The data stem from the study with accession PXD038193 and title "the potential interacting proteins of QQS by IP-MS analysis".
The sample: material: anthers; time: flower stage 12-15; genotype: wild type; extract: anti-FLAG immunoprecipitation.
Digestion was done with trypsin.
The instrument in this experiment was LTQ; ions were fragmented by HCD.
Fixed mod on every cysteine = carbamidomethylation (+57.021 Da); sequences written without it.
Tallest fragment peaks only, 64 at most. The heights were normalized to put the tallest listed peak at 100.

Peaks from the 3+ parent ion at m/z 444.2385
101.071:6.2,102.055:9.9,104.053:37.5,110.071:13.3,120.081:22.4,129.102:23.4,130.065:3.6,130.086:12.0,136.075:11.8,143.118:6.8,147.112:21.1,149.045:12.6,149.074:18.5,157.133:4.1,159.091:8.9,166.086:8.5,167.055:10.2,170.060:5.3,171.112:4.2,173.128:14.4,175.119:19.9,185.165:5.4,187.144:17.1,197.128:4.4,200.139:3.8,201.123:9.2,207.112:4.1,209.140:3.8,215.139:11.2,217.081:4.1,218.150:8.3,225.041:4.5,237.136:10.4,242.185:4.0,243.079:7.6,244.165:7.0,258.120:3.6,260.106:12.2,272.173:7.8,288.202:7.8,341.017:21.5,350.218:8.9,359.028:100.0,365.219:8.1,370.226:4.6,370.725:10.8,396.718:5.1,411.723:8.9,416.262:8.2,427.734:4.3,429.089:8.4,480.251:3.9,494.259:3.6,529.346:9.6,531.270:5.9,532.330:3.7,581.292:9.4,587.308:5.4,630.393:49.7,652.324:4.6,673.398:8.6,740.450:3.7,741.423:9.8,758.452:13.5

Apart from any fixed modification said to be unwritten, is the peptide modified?
None to report.

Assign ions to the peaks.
[(102.055, "immonium E"), (110.071, "immonium H"), (120.081, "immonium F"), (129.102, "y1-H2O"), (130.086, "y1-NH3"), (147.112, "y1"), (185.165, "a2"), (200.139, "y2-H2O"), (201.123, "y2-NH3"), (218.150, "y2"), (350.218, "b3"), (365.219, "y3"), (494.259, "y4"), (581.292, "y5"), (652.324, "y6")]

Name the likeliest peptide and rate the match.
IVHVTEASEFAK
Posterior probability: 0.99

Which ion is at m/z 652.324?
The identity of the m/z 652.324 peak is y6: the last 6 residues (ASEFAK), charge 1+.